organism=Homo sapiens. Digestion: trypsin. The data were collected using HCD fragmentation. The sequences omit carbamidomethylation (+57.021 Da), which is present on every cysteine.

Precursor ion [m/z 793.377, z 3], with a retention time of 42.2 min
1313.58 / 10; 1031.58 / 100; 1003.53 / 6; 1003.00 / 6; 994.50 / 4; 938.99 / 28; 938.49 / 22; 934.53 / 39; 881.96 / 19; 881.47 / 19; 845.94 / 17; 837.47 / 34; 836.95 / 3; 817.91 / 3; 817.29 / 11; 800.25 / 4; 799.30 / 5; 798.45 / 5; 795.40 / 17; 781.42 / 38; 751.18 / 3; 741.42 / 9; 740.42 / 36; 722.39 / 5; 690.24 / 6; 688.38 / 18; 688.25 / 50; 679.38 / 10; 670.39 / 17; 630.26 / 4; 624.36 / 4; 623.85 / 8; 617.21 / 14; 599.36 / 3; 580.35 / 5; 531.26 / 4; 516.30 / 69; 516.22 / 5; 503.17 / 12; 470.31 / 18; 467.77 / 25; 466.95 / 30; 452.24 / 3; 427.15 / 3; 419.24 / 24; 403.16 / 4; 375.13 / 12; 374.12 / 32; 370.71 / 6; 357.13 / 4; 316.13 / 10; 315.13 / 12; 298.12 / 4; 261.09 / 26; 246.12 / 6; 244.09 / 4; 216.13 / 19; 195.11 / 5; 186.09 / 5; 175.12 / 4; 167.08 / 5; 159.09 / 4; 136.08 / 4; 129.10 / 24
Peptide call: [Gln->pyro-Glu]-QMMENAEWESKPPPPGWRPK
Match confidence: 0.99
PTMs: cyclisation to pyroglutamate on the N-terminus; Explained intensity: 77%; Bonds covered: 12 of 19; Protein: Phosphoinositide 3-kinase regulatory subunit 4 (PIK3R4, Q99570); Protein's organism: Homo sapiens; Neutral mass: 2377.109 Da
Fragment matches:
1313.58 / 10 [?]; 1031.58 / 100 [y9]; 1003.53 / 6 [?]; 1003.00 / 6 [y17^2+]; 994.50 / 4 [?]; 938.99 / 28 [y16^2+ isotope]; 938.49 / 22 [y16^2+]; 934.53 / 39 [y8]; 881.96 / 19 [?]; 881.47 / 19 [?]; 845.94 / 17 [y14^2+]; 837.47 / 34 [y7]; 836.95 / 3 [y14-H2O^2+]; 817.91 / 3 [?]; 817.29 / 11 [b7]; 800.25 / 4 [?]; 799.30 / 5 [?]; 798.45 / 5 [?]; 795.40 / 17 [?]; 781.42 / 38 [y13^2+]; 751.18 / 3 [?]; 741.42 / 9 [?]; 740.42 / 36 [y6]; 722.39 / 5 [?]; 690.24 / 6 [?]; 688.38 / 18 [y12^2+]; 688.25 / 50 [b6]; 679.38 / 10 [y12-H2O^2+]; 670.39 / 17 [?]; 630.26 / 4 [?]; 624.36 / 4 [?]; 623.85 / 8 [y11^2+]; 617.21 / 14 [b5]; 599.36 / 3 [?]; 580.35 / 5 [y10^2+]; 531.26 / 4 [int. WESK]; 516.30 / 69 [y9^2+]; 516.22 / 5 [?]; 503.17 / 12 [b4]; 470.31 / 18 [?]; 467.77 / 25 [y8^2+]; 466.95 / 30 [?]; 452.24 / 3 [?]; 427.15 / 3 [?]; 419.24 / 24 [y7^2+]; 403.16 / 4 [int. WES]; 375.13 / 12 [int. MEN]; 374.12 / 32 [b3]; 370.71 / 6 [y6^2+]; 357.13 / 4 [int. MEN-H2O]; 316.13 / 10 [int. EW]; 315.13 / 12 [int. ENA]; 298.12 / 4 [?]; 261.09 / 26 [int. ME]; 246.12 / 6 [?]; 244.09 / 4 [int. EN]; 216.13 / 19 [int. SK]; 195.11 / 5 [int. PP]; 186.09 / 5 [int. NA]; 175.12 / 4 [?]; 167.08 / 5 [?]; 159.09 / 4 [immonium W]; 136.08 / 4 [?]; 129.10 / 24 [y1-H2O]